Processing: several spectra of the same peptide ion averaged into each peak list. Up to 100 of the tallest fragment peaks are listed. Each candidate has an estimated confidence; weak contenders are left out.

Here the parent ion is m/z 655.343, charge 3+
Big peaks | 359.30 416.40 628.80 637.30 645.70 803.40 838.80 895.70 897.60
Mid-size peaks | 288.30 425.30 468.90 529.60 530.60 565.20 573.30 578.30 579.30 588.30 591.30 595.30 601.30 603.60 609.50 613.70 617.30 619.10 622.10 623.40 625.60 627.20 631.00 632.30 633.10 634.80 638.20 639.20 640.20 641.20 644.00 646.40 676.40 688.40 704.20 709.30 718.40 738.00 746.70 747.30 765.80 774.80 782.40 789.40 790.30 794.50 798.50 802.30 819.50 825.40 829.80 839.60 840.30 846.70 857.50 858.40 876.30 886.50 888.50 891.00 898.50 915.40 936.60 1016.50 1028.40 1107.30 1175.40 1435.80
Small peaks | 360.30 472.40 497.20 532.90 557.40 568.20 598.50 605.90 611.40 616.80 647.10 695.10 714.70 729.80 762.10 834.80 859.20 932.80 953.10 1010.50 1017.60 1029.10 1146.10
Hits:
1) AVDDATADVGIFLM(ox)LGALR: secure, 99%
Molecular formula: C86H142N22O28S | Explained intensity: 37% | From protein: Putative 2-hydroxyacid dehydrogenase UNK4.10 (SPAC2E11.10, O14075) | Protein positions: 112-130 | Organism: Schizosaccharomyces pombe
Interpreted peaks: y2 at 288.30, y3 at 359.30, y3 isotope at 360.30, y4 at 416.40, b5 at 472.40, b6 at 573.30, b12²⁺ at 588.30, y11²⁺ at 603.60, y6 at 676.40, b14²⁺ at 718.40, b15²⁺ at 774.80, y15²⁺ at 782.40, y7 at 789.40, b16²⁺ at 803.40, b17²⁺ at 838.80, y16²⁺ or b9-H2O at 840.30, b9 at 858.40, b18²⁺ at 895.70, y17²⁺ at 897.60, b10 at 915.40, y8 at 936.60, b11 at 1028.40, b14 at 1435.80

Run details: Sample: Schizosaccharomyces pombe. Dissociation method: CID. Fragment masses are of low resolution, good to about 0.5 m/z.